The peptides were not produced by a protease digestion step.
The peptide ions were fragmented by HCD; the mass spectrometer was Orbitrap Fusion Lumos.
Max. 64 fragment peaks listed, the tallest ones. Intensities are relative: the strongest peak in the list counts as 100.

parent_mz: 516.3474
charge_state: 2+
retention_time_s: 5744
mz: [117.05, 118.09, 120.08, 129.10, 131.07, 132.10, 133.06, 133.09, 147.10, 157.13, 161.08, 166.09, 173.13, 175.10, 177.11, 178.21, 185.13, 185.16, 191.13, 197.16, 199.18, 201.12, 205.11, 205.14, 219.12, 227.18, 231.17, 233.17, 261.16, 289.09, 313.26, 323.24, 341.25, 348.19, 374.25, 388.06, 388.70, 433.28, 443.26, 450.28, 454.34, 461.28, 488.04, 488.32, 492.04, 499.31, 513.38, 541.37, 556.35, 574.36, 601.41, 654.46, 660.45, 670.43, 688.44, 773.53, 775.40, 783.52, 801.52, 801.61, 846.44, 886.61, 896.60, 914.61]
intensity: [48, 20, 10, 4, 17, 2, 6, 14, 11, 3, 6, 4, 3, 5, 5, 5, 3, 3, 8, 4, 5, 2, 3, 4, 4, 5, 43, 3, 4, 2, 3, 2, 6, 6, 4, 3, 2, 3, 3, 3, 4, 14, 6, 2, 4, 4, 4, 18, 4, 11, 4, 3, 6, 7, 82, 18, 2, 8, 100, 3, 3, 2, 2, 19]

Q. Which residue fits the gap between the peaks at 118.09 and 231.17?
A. The step is 113.08; leucine or isoleucine (L/I) has residue mass 113.08 and matches it.

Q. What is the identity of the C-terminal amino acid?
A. V = valine.

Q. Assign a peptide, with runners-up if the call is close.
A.
- KVISLFILV (0.98)

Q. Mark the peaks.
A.
y1 118.09
y2 231.17
b3 341.25
b5 541.37
b6 688.44
b7 801.52
b8 914.61
b3-H2O 323.24
b6-H2O 670.43
b7-H2O 783.52
b8-H2O 896.60
a3 313.26
a5 513.38
a6 660.45
a7 773.53
a8 886.61
internal-IS-CO 173.13
internal-IL-CO 199.18
internal-IS 201.12
internal-IL 227.18
internal-LF-CO 233.17
internal-LF 261.16
internal-SLF 348.19
internal-LFI 374.25
internal-ISLF 461.28
imm F 120.08

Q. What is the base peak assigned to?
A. Assignment for m/z 801.52: b7, i.e. the first 7 residues (KVISLFI), charge 1+.